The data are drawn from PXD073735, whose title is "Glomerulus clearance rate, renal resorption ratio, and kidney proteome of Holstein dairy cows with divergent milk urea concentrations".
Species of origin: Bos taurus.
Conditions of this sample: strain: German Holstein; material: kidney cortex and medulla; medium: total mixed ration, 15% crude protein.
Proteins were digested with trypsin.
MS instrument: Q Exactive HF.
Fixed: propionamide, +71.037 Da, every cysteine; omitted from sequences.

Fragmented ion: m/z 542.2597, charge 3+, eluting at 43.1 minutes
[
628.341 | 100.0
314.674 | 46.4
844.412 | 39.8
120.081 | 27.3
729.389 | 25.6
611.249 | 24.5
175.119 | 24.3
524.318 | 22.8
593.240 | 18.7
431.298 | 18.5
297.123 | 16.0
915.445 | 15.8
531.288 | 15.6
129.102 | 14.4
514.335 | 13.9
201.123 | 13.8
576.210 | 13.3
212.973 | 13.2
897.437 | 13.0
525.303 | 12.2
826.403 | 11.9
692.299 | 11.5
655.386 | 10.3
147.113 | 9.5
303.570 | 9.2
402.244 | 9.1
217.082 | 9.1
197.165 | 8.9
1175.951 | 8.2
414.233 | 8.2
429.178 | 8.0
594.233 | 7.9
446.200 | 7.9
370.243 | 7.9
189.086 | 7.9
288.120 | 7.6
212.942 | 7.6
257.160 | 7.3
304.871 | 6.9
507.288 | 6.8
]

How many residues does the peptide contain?
A total of 14 residues.

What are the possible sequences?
{"QSFTM(+15.99)VADTPENLR": "99%"}

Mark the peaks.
{"Imm-F": 120.08, "y1": 175.12, "int. DT-CO": 189.09, "int. DT": 217.08, "int. ADT": 288.12, "y5++": 314.67, "y3": 402.24, "b4-H2O": 446.20, "y4": 531.29, "b5-H2O": 593.24, "b5": 611.25, "y5": 628.34, "b6-H2O": 692.30, "y6": 729.39, "y7-H2O": 826.40, "y7": 844.41, "y8-H2O": 897.44, "y8": 915.45}